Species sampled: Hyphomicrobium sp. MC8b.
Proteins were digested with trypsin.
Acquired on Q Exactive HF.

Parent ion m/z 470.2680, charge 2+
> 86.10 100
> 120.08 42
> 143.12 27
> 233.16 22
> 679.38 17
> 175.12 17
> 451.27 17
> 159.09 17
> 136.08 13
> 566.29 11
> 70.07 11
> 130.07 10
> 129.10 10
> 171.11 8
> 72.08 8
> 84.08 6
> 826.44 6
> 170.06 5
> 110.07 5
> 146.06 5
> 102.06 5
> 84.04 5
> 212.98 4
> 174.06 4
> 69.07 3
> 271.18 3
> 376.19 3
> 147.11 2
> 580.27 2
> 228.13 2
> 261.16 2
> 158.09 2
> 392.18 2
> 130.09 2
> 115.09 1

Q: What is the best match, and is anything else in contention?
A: IFLDYLR
How sure: 0.99

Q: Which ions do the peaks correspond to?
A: immonium L/I (86.10) | immonium F (120.08) | a2 (233.16) | y5 (679.38) | y1 (175.12) | y3 (451.27) | immonium Y (136.08) | y4 (566.29) | y6 (826.44) | y2-NH3 (271.18) | internal-FLD (376.19) | b2 (261.16) | y1-NH3 (158.09) | internal-LDY (392.18)

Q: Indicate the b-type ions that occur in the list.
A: b2.

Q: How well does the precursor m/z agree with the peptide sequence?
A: theoretical_mz=470.2686; error=-1.2 ppm.

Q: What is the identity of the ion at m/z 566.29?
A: m/z: 566.29 | Ion: y4 | Description: the last 4 residues (DYLR), charge 1+